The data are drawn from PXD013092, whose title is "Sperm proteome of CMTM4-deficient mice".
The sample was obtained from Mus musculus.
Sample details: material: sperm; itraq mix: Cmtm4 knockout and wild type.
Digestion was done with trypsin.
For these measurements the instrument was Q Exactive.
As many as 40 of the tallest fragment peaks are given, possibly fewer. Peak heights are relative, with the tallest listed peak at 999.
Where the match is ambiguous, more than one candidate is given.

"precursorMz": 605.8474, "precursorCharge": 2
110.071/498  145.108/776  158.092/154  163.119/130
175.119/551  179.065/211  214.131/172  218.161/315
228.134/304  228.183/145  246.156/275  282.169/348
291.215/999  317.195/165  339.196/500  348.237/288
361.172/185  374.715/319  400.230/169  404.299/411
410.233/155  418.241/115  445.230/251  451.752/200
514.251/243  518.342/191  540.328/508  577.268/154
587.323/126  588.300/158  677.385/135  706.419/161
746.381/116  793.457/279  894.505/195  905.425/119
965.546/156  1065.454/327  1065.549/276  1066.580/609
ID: (itraq4)-TATSTSNLK(itraq4), almost certain
Mods: an iTRAQ 4-plex tag on the N-terminus and an iTRAQ 4-plex tag on K9 | Formula: C45[13C]6H91N13[15N]2O18 | Calculated mass: 1209.6809 Da | Error: -0.5 ppm | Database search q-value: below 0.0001 | Source protein: Fibrous sheath-interacting protein 2 (Fsip2, A2ARZ3) | Observed mass: 1209.680 Da | Stretches of unproven order: T5-S6
Assigned peaks: cleaved tag 145.108; a1 218.161; b1 246.156; y1 291.215; b2 317.195; internal ATST 361.172; b3-H2O 400.230; y2 404.299; b3 418.241; y3 518.342; b5-H2O 588.300; y5 706.419; y6 793.457; y7 894.505; y8 965.546